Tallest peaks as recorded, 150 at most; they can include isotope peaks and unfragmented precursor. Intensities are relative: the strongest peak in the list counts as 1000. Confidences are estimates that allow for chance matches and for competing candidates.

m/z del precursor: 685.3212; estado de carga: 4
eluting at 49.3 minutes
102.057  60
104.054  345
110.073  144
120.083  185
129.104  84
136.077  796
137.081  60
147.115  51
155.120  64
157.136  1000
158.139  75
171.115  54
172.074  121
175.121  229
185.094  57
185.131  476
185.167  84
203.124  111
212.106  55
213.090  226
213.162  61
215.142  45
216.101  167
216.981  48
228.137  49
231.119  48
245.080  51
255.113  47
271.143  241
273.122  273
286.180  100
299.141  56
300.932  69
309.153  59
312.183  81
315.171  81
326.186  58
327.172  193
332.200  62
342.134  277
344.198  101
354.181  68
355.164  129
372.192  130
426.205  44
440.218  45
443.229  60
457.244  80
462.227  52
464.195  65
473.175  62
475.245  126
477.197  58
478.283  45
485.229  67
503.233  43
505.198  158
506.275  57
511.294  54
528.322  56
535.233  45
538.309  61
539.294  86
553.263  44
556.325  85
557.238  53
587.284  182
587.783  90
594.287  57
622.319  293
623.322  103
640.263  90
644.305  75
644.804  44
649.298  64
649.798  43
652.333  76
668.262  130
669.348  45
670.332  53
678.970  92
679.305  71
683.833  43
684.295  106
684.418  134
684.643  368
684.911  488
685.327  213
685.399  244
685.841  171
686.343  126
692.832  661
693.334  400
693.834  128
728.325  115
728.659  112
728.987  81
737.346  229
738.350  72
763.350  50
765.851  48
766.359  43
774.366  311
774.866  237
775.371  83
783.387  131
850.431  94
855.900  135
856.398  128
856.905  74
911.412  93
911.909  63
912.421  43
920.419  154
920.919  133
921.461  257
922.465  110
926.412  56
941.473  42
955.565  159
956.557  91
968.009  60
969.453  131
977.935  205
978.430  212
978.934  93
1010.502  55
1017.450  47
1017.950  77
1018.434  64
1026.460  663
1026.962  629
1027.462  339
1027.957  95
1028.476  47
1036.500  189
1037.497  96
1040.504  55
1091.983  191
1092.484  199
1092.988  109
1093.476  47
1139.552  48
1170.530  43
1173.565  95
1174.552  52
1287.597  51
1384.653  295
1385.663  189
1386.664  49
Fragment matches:
m/z 102.057: immonium E
m/z 104.054: immonium M
m/z 110.073: immonium H
m/z 120.083: immonium F
m/z 136.077: immonium Y
m/z 137.081: immonium Y 13C
m/z 157.136: a2
m/z 158.139: a2 13C
m/z 172.074: int(NG)
m/z 175.121: y1
m/z 185.094: int(PD-CO)
m/z 185.131: b2
m/z 203.124: int(VM-CO)
m/z 212.106: int(PN)
m/z 213.090: int(PD)
m/z 215.142: int(IT)
m/z 216.101: int(TN)
m/z 231.119: int(VM)
m/z 245.080: int(DE)
m/z 255.113: int(TNG-H2O)
m/z 271.143: int(NGV)
m/z 273.122: int(TNG)
m/z 286.180: b3
m/z 312.183: y2
m/z 342.134: int(PDE)
m/z 372.192: int(TNGV)
m/z 440.218: b5-NH3
m/z 457.244: b5
m/z 462.227: y11+++
m/z 464.195: int(PNHD)
m/z 473.175: int(MPDE)
m/z 475.245: y3
m/z 505.198: int(PDEY)
m/z 535.233: int(PNHDA)
m/z 538.309: b6-H2O
m/z 539.294: b6-NH3
m/z 587.284: y9++
m/z 587.783: y9++ 13C
m/z 622.319: y4
m/z 623.322: y4 13C
m/z 644.305: y10++
m/z 644.804: y10++ 13C
m/z 668.262: int(PDEYY)
m/z 669.348: b7-H2O
m/z 670.332: b7-NH3
m/z 692.832: y11++
m/z 693.334: y11++ 13C
m/z 693.834: y11++ 13C2
m/z 728.325: y17+++
m/z 728.659: y17+++ 13C
m/z 728.987: y17+++ 13C2
m/z 737.346: y5
m/z 738.350: y5 13C
m/z 765.851: y12-NH3++
m/z 766.359: y12-NH3++ 13C
m/z 774.366: y12++
m/z 774.866: y12++ 13C
m/z 775.371: y12++ 13C2
m/z 850.431: y6
m/z 855.900: y13++
m/z 856.398: y13++ 13C
m/z 856.905: y13++ 13C2
m/z 911.412: y14-H2O++
m/z 911.909: y14-H2O++ 13C
m/z 920.419: y14++
m/z 920.919: y14++ 13C
m/z 921.461: y7
m/z 922.465: y7 13C
m/z 977.935: y15++
m/z 978.430: y15++ 13C
m/z 978.934: y15++ 13C2
m/z 1017.450: y16-H2O++
m/z 1017.950: y16-NH3++
m/z 1026.460: y16++
m/z 1026.962: y16++ 13C
m/z 1027.462: y16++ 13C2
m/z 1027.957: y16++ 13C3
m/z 1036.500: y8
m/z 1037.497: y8 13C
m/z 1091.983: y17++
m/z 1092.484: y17++ 13C
m/z 1092.988: y17++ 13C2
m/z 1173.565: y9
m/z 1287.597: y10
m/z 1384.653: y11
m/z 1385.663: y11 13C
m/z 1386.664: y11 13C2
Best hit: AITNGVMPDEYYPNHDAIDFYHR
Confidence in the match: 99%
Precursor error: +11.9 ppm | Species: Leuconostoc gasicomitatum | Residues the ladder does not order: A1-I2, N4-G5

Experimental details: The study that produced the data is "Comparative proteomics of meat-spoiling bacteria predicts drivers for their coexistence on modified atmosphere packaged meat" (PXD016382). Experimental condition: material: bacterial cells; medium: meat simulation medium; time: exponential growth phase. Proteolysis: trypsin. Data were collected with HCD fragmentation on Q Exactive HF-X.